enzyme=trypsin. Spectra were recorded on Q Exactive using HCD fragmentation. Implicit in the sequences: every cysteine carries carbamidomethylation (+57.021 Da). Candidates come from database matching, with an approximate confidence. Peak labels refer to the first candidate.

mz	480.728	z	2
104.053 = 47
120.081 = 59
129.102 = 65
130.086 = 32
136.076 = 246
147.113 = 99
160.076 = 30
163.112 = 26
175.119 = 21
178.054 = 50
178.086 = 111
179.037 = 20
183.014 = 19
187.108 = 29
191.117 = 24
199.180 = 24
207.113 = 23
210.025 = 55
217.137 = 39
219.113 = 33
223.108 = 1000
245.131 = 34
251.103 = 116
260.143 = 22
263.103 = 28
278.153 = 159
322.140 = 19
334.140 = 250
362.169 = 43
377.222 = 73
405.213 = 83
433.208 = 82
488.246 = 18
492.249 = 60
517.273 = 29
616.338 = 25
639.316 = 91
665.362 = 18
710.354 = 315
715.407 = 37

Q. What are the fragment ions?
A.
147.113 y1 +K
278.153 y2 +M
377.222 y3 +V
492.249 y4 +D
639.316 y5 +F
710.354 y6 +A
251.103 b2 +SY
322.140 b3 +A
129.102 y1-H2O
130.086 y1-NH3
260.143 y2-H2O
223.108 a2
191.117 int(AF-CO)
219.113 int(AF)
263.103 int(FD)
334.140 int(AFD)
362.169 int(FDV)
433.208 int(AFDV)
104.053 imm. M
120.081 imm. F
136.076 imm. Y

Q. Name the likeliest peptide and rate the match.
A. SYAFDVMK [0.99]